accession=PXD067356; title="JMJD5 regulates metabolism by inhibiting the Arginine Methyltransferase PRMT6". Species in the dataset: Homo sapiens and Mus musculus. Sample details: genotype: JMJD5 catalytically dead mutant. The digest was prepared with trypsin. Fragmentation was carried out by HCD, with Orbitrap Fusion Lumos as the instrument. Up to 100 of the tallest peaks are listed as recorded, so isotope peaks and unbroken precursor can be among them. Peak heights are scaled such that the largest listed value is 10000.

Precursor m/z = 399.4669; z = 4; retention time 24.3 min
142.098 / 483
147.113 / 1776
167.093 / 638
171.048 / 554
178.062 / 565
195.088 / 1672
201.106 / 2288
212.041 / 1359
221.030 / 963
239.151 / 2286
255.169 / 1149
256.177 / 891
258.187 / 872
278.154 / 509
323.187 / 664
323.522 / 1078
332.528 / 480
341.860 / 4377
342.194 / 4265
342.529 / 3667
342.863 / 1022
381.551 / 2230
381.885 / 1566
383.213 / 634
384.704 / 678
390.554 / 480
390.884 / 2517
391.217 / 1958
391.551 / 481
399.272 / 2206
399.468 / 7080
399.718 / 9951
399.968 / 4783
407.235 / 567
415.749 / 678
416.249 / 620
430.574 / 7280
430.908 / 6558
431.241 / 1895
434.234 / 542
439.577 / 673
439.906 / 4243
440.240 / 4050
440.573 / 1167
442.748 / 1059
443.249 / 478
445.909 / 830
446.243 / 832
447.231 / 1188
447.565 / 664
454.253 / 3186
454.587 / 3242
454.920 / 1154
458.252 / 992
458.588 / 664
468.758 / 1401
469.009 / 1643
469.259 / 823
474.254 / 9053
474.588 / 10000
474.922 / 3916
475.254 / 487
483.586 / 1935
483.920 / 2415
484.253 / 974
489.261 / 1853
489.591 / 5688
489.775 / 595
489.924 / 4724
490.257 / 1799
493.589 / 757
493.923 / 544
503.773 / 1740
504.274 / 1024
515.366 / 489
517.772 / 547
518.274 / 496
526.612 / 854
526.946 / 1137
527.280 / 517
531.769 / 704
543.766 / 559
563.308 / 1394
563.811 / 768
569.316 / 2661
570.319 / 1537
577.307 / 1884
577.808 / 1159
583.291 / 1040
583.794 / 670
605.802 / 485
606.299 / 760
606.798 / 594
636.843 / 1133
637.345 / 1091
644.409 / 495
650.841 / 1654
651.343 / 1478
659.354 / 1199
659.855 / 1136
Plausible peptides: {"VRPRPTC[Carbamidomethyl]RFFMK": "99%"}
PTMs: carbamidomethylation on C7 | Precursor neutral mass: 1593.838 Da | Order not fixed by the main ion series: V1-R2, P3-R4, P5-C7
Labelled peaks: 147.113 (y1); 278.154 (y2); 543.766 (y8^2); 447.231 (y10^3); 256.177 (b2); 255.169 (b4^2); 434.234 (b7^2); 341.860 (b8^3); 390.884 (b9^3); 659.354 (b10^2); 439.906 (b10^3); 483.586 (b11^3); 239.151 (b2-NH3); 503.773 (b8-NH3^2); 577.307 (b9-NH3^2); 650.841 (b10-NH3^2); 399.468 (precursor^4); 342.194 (b8^3 isotope); 342.529 (b8^3 2nd isotope); 342.863 (b8^3 3rd isotope); 391.217 (b9^3 isotope); 391.551 (b9^3 2nd isotope); 399.718 (precursor^4 isotope); 399.968 (precursor^4 2nd isotope); 440.240 (b10^3 isotope); 440.573 (b10^3 2nd isotope); 447.565 (y10^3 isotope); 483.920 (b11^3 isotope); 484.253 (b11^3 2nd isotope); 504.274 (b8-NH3^2 isotope); 577.808 (b9-NH3^2 isotope); 651.343 (b10-NH3^2 isotope); 659.855 (b10^2 isotope)